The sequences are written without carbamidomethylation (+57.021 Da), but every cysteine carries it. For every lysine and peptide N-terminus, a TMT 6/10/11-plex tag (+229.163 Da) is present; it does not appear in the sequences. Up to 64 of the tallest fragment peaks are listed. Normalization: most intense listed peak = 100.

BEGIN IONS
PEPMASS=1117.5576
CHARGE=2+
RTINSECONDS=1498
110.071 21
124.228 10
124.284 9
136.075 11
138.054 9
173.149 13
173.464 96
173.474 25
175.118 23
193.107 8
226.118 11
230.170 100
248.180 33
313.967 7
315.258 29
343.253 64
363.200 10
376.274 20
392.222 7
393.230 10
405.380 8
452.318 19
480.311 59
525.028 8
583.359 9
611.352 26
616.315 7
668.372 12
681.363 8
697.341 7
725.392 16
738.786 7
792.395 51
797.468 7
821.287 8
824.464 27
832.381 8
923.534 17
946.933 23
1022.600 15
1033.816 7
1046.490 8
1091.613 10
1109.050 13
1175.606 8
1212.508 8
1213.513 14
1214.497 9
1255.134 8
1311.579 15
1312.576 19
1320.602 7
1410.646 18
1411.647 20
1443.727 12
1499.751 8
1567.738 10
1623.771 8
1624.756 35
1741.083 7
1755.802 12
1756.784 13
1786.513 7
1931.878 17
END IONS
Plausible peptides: {"LHMGGVVVCMEGPQFSTR": "confident"}
Formula: C93[13C]4H157N26[15N]O27S3; Precursor mass error: -0.1 ppm; Cleavages seen: 11 of 17; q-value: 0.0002; Source protein: S-methyl-5'-thioadenosine phosphorylase (CTHT_0044080, G0S904); Organism: Chaetomium thermophilum; Observed mass: 2233.101 Da
Assigned peaks: 110.071 (imm. H), 175.118 (y_1), 226.118 (internal PQ), 230.170 (whole tag), 315.258 (a_1), 343.253 (b_1), 363.200 (y_3), 452.318 (a_2), 480.311 (b_2), 583.359 (a_3), 611.352 (b_3), 668.372 (b_4), 725.392 (b_5), 792.395 (y_7), 824.464 (b_6), 923.534 (b_7), 1022.600 (b_8), 1109.050 (prec-NH3++), 1212.508 (y_10), 1311.579 (y_11), 1312.576 (y_11 iso1), 1410.646 (y_12), 1411.647 (y_12 iso1), 1623.771 (y_15)

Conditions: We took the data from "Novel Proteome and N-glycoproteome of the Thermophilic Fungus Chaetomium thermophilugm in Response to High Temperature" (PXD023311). The sample material stems from Thermochaetoides thermophila. The sample: strain: CGMCC 3.17990; material: mycelium; medium: CCM medium; time: 3 days growth; temperature: 30, 50 and 55 °C mixed in one TMT set; fraction: 3. enzyme=trypsin. Data were collected with HCD fragmentation on Q Exactive Plus.